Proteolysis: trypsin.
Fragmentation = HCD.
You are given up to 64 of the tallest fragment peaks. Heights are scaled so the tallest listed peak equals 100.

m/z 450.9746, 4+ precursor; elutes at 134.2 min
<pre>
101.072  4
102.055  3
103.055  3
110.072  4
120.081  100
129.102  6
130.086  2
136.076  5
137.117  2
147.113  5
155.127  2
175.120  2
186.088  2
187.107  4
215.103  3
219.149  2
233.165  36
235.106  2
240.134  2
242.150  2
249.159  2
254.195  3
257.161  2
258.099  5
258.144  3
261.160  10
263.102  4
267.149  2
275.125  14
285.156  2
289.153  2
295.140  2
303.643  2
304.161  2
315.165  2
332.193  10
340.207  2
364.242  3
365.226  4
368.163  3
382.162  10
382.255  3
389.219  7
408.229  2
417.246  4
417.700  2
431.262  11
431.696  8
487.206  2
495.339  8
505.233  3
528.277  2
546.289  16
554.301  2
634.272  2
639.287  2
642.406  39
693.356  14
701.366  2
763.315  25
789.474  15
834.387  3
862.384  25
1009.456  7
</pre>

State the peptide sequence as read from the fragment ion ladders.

The precursor ion at m/z 450.9746 carries charge 4+, so its neutral mass is 1799.869 Da.

Stepping through the y ions from the C-terminus, beginning from water plus a proton (19.018):
y1 147.113: +128.095 = K
y3 332.193: +185.080 = a gap that may be A + N, or G + Q (this step gives no order)
y4 431.262: +99.069 = V
y5 546.289: +115.027 = D
y6 693.356: +147.067 = F
From the last y ion to the whole peptide (MH+): 1107.52 = an unassigned stretch

In the b series, reading runs from the N-terminus and begins at a proton (1.007):
b2 275.125: +274.118 = a gap consistent with H + H
b4 487.206: +212.081 = a gap that may be D + P (this step gives no order)
b5 634.272: +147.066 = F
b6 763.315: +129.043 = E
b7 862.384: +99.069 = V
b8 1009.456: +147.072 = F

From b 1009.456, y 693.356 and the neutral mass: 99.07 = V

Combined: [274.118 Da][212.081 Da]FEVFVFDV[185.080 Da]K. These steps give only the mass of each gap.

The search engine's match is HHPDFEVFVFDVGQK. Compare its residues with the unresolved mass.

- HH: calculated 274.118, observed 274.118
- PD: calculated 212.080, observed 212.081
- GQ: calculated 185.080, observed 185.080
Whole peptide: calculated 1799.863 Da, measured 1799.869.

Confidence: very strong
Matched peaks: {"imm. Q": 101.072, "imm. E": 102.055, "imm. H": 110.072, "imm. F": 120.081, "y1-H2O": 129.102, "y1-NH3": 130.086, "y1": 147.113, "int GQ": 186.088, "int DV-CO": 187.107, "int DV": 215.103, "int DF-CO": 235.106, "y2-H2O": 257.161, "y2-NH3": 258.144, "int DF": 263.102, "b2": 275.125, "int VGQ": 285.156, "y3-NH3": 315.165, "y3": 332.193, "b6++": 382.162, "y4": 431.262, "b7++": 431.696, "b4": 487.206, "b8++": 505.233, "y5-H2O": 528.277, "y5": 546.289, "b5": 634.272, "y6": 693.356, "b6": 763.315, "a7": 834.387, "b7": 862.384, "b8": 1009.456}